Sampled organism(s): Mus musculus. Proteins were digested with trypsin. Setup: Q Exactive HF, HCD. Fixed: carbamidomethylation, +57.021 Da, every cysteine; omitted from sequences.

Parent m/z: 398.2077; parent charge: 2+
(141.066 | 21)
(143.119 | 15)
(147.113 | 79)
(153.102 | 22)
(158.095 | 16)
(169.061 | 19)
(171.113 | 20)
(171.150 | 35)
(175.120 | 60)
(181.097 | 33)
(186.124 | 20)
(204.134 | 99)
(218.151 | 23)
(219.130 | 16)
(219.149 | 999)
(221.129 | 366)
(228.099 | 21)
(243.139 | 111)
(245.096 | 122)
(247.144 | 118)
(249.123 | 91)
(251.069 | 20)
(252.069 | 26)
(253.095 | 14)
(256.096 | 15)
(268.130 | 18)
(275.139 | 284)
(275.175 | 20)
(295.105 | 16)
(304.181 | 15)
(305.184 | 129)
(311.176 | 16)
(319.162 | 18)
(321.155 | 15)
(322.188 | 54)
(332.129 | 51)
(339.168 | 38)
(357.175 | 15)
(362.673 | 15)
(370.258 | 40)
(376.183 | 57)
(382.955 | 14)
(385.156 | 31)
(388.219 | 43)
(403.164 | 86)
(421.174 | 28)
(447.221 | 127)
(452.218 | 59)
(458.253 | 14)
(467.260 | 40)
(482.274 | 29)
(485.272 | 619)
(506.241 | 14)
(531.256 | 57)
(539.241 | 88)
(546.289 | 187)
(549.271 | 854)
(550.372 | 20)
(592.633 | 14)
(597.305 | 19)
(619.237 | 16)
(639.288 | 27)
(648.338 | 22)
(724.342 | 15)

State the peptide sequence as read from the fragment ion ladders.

A neutral mass of 794.401 Da follows from the precursor at m/z 398.2077 with charge 2+.

We read the y series from the C-terminus, starting from water plus a proton (19.018):
y1 147.113: +128.095 = K
y2 218.151: +71.038 = A
y3 305.184: +87.033 = S
y4 452.218: +147.034 = M(+15.99)
y5 549.271: +97.053 = P
y6 648.338: +99.067 = V
Interval from the last y ion to the full peptide (MH+): 147.07 = F

Peptide matched to the spectrum: FVPM[Oxidation]SAK, computed mass 794.400 Da.

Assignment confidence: 99%
Ion assignments: a2 = 219.149, y5 = 549.271, y5-CH4SO = 485.272, y5²⁺ = 275.139, y3 = 305.184, internal PM[Oxidation] = 245.096, b2 = 247.144, y5-CH4SO²⁺ = 243.139, internal PM[Oxidation]SA = 403.164, y1 = 147.113, y4 = 452.218, y5-H2O = 531.256, internal PM[Oxidation]S = 332.129, y4-CH4SO = 388.219, y2 = 218.151, y6 = 648.338
Another precursor seems to contribute: TFVAGDGK, 2+, precursor 397.71. Ions: y2 = 204.134, b2 = 249.123, y3 = 319.162, y4 = 376.183, y5 = 447.221, y6 = 546.289